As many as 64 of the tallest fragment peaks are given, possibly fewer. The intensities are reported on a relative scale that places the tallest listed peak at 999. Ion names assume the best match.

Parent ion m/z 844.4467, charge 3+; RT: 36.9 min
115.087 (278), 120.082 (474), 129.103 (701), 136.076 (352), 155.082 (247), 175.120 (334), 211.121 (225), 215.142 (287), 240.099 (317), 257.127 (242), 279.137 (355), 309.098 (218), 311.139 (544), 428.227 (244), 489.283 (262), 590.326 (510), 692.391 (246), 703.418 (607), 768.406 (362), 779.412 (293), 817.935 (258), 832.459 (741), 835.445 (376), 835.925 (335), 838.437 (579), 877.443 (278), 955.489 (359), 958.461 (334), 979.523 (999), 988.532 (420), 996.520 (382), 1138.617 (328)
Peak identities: 175.120 y1 +R; 489.283 y4 +SVQ; 590.326 y5 +T; 703.418 y6 +L; 832.459 y7 +E; 979.523 y8 +F; 817.935 y14++; 257.127 b2 +QQ; 240.099 b2-NH3; 311.139 b3-NH3; 768.406 b15-NH3++; 838.437 parent-H2O+++; 215.142 LT internal; 120.082 immonium F
Assignment: QQAAASPDKLLSDNLFELTSVQR - probable
Modified residues: none | Chemical formula: C109H179N31O38 | Theoretical neutral mass: 2530.3027 Da | Intensity explained: 52% | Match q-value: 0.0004 | From protein: NlpC/P60 family protein (C3Y92_08195, A0A4P6HJD1) | Protein positions: 94-116

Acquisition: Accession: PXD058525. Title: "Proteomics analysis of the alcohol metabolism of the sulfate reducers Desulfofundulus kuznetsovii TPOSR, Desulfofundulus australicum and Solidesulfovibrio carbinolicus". Conditions of this sample: material: cells; genotype: wild type; treatment: electron donor: ethanol; dose: 20 mM; medium: sulfate basal medium with cobalt and vitamin B12; time: mid-exponential phase. Digestion: trypsin. The peptide ions were fragmented by HCD; the mass spectrometer was Orbitrap Exploris 480.